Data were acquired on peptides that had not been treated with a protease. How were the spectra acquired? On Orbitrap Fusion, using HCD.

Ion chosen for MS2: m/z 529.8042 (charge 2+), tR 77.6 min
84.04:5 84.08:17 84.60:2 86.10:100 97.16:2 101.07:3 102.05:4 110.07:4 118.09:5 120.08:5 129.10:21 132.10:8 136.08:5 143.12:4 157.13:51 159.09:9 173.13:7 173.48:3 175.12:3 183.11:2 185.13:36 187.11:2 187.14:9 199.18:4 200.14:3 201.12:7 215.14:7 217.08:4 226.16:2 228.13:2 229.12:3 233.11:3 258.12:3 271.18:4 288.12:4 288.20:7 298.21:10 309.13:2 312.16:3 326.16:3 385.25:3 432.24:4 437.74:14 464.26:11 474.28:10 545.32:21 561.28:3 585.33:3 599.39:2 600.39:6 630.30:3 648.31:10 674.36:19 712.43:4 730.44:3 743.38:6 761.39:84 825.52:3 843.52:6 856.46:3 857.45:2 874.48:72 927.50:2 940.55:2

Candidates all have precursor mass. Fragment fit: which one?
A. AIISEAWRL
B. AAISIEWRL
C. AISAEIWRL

A, sequence AIISEAWRL. Count the b and y ions that match: 14 for A, 6 for B and 9 for C.

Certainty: firm, 99%
Identified fragments: 132.10 = y1 | 288.20 = y2 | 474.28 = y3 | 545.32 = y4 | 674.36 = y5 | 761.39 = y6 | 874.48 = y7 | 437.74 = y7²⁺ | 185.13 = b2 | 298.21 = b3 | 385.25 = b4 | 585.33 = b6 | 927.50 = b8 | 464.26 = b8²⁺ | 271.18 = y2-NH3 | 743.38 = y6-H2O | 856.46 = y7-H2O | 857.45 = y7-NH3 | 157.13 = a2 | 173.13 = int IS-CO | 183.11 = int IS-H2O | 201.12 = int IS | 217.08 = int SE | 258.12 = int AW | 288.12 = int SEA | 84.04 = imm. E-H2O | 86.10 = imm. L/I | 102.05 = imm. E | 159.09 = imm. W